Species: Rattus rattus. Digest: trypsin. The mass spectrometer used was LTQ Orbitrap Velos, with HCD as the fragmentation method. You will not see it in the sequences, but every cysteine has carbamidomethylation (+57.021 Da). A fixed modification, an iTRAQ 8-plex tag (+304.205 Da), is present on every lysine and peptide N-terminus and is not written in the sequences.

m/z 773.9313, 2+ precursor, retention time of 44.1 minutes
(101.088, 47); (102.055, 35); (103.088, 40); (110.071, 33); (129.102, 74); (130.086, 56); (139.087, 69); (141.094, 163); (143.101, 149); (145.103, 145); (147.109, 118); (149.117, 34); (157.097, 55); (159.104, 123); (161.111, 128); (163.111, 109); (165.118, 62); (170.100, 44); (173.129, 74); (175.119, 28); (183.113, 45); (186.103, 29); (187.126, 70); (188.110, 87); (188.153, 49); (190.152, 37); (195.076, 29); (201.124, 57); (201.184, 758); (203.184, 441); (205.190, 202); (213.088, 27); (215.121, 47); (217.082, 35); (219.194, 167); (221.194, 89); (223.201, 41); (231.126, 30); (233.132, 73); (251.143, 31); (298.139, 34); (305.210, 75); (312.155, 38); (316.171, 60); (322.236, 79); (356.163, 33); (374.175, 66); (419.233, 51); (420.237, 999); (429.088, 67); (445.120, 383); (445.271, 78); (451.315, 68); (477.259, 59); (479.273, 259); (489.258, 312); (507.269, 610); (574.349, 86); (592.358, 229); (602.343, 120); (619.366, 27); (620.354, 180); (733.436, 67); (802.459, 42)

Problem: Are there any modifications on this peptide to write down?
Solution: Yes, this peptide has oxidation on M7.

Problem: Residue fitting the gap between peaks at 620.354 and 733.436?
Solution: The interval measures 113.082 and matches leucine or isoleucine (L/I), residue mass 113.084.

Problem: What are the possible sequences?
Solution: DSILSEM(ox)K
Probability: 99%
Lower-ranked matches: none in contention

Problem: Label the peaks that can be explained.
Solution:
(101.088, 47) [none]; (102.055, 35) [E immonium]; (103.088, 40) [none]; (110.071, 33) [none]; (129.102, 74) [none]; (130.086, 56) [none]; (139.087, 69) [none]; (141.094, 163) [none]; (143.101, 149) [none]; (145.103, 145) [none]; (147.109, 118) [none]; (149.117, 34) [none]; (157.097, 55) [none]; (159.104, 123) [none]; (161.111, 128) [none]; (163.111, 109) [none]; (165.118, 62) [none]; (170.100, 44) [none]; (173.129, 74) [none]; (175.119, 28) [none]; (183.113, 45) [none]; (186.103, 29) [none]; (187.126, 70) [none]; (188.110, 87) [none]; (188.153, 49) [none]; (190.152, 37) [none]; (195.076, 29) [none]; (201.124, 57) [none]; (201.184, 758) [none]; (203.184, 441) [none]; (205.190, 202) [none]; (213.088, 27) [none]; (215.121, 47) [none]; (217.082, 35) [none]; (219.194, 167) [none]; (221.194, 89) [none]; (223.201, 41) [none]; (231.126, 30) [none]; (233.132, 73) [none]; (251.143, 31) [none]; (298.139, 34) [none]; (305.210, 75) [intact tag]; (312.155, 38) [none]; (316.171, 60) [none]; (322.236, 79) [none]; (356.163, 33) [none]; (374.175, 66) [none]; (419.233, 51) [none]; (420.237, 999) [b1]; (429.088, 67) [none]; (445.120, 383) [none]; (445.271, 78) [none]; (451.315, 68) [y1]; (477.259, 59) [none]; (479.273, 259) [a2]; (489.258, 312) [b2-H2O]; (507.269, 610) [b2]; (574.349, 86) [none]; (592.358, 229) [a3]; (602.343, 120) [b3-H2O]; (619.366, 27) [none]; (620.354, 180) [b3]; (733.436, 67) [b4]; (802.459, 42) [b5-H2O]